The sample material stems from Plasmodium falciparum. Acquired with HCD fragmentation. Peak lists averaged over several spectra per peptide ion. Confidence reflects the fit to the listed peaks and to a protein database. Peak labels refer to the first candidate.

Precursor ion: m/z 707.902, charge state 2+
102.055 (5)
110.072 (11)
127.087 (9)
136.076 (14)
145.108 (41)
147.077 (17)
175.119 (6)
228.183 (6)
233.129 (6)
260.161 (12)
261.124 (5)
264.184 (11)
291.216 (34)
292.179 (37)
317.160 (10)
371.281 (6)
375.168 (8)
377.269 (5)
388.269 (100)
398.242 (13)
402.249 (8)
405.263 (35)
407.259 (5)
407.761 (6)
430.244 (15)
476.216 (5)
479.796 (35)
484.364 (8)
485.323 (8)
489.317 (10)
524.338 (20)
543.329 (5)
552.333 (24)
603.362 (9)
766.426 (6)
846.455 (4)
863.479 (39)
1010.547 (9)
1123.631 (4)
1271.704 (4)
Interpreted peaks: 136.076 immonium Y, 145.108 cleaved tag, 233.129 int(PY-CO), 261.124 int(PY), 264.184 a1, 291.216 y1, 292.179 b1, 375.168 int(PYN), 377.269 a2, 388.269 y2, 405.263 b2, 476.216 int(PYNT), 489.317 y3, 524.338 a3, 552.333 b3, 603.362 y4, 766.426 y5, 846.455 y6-NH3, 863.479 y6, 1010.547 y7, 1123.631 y8
Likeliest peptide: (+144.10)-FLFPYNTPK(+144.10) (confidence 99%)
Calculated monoisotopic mass: 1413.7900 Da
Bond coverage: 8 of 8
Order not fixed by the main ion series: none